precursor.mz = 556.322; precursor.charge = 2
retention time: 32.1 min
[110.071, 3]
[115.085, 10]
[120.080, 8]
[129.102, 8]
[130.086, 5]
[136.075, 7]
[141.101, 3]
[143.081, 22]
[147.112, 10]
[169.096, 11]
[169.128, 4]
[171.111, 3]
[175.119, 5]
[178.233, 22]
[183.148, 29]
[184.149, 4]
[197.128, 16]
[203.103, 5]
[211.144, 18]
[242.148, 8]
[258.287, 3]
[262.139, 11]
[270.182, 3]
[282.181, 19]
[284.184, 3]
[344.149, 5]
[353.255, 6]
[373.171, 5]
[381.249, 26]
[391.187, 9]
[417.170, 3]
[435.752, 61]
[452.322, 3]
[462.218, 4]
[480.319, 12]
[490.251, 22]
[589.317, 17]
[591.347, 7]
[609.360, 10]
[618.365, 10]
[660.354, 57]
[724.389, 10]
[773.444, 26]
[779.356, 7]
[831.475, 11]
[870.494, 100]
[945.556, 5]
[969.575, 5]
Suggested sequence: AAVPLAVVEDK, near certain, 99%
Modified residues: none | Calculated mass: 1110.6285 Da | Explained intensity: 78% | Bonds covered: 9 of 10 | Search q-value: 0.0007 | Measured neutral mass: 1110.629 Da | Order not fixed by the main ion series: none
Peak labels:
147.112: y1 +K
262.139: y2 +D
391.187: y3 +E
490.251: y4 +V
589.317: y5 +V
660.354: y6 +A
773.444: y7 +L
870.494: y8 +P
435.752: y8^2
969.575: y9 +V
143.081: b2 +AA
242.148: b3 +V
129.102: y1-18
130.086: y1-17
373.171: y3-18
115.085: a2
171.111: AV internal
183.148: PL-28 internal
197.128: VP internal
211.144: PL internal
270.182: AVV internal
282.181: PLA internal
381.249: AVPL internal
480.319: PLAVV internal
609.360: PLAVVE internal

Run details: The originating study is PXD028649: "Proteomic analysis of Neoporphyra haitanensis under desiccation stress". Sampled organism(s): Pyropia haitanensis. The sample: material: thalli; treatment: desiccation to 5% relative water content. Enzyme used for proteolysis: trypsin. Precursors were fragmented using HCD; instrument: Orbitrap Fusion Lumos.